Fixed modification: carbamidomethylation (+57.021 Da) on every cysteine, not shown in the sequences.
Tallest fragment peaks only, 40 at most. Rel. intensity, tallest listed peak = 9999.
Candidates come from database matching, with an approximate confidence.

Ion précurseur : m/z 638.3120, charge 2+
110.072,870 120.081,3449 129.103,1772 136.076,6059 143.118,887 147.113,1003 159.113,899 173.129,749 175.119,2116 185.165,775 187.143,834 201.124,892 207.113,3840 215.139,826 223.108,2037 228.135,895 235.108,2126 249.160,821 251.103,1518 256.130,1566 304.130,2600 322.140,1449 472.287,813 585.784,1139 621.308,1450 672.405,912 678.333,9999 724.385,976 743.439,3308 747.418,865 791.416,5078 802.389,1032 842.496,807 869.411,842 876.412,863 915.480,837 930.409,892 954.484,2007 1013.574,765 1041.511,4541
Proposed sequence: AYSYLGGNAFGR - high
Error: +4.0 ppm; Matched intensity: 65%; Protein: V-type proton ATPase subunit C (SMACR_08457, A0A8S8ZI23); Organism: Sordaria macrospora; Stretches of unproven order: A1-Y2, G7-G11
Ions assigned: immonium F 120.081 | immonium Y 136.076 | y1 175.119 | a2 207.113 | internal YS-CO 223.108 | internal LGG 228.135 | b2 235.108 | internal YS 251.103 | b3-H2O 304.130 | b3 322.140 | y6 621.308 | y7 678.333 | y8 791.416 | y9 954.484 | y10 1041.511

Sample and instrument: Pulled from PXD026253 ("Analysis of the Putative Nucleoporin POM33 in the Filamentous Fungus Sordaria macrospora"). Taxon: Sordaria macrospora. Conditions of this sample: material: mycelium; medium: biomalt maize medium (BMM), liquid; time: 3 days growth; extract: anti-TagRFP-T pulldown, in-gel tryptic digest. For digestion, trypsin was used. MS/MS acquired on Q Exactive HF. Processing: isotope clusters collapsed and converted to charge 1; other peaks left as measured.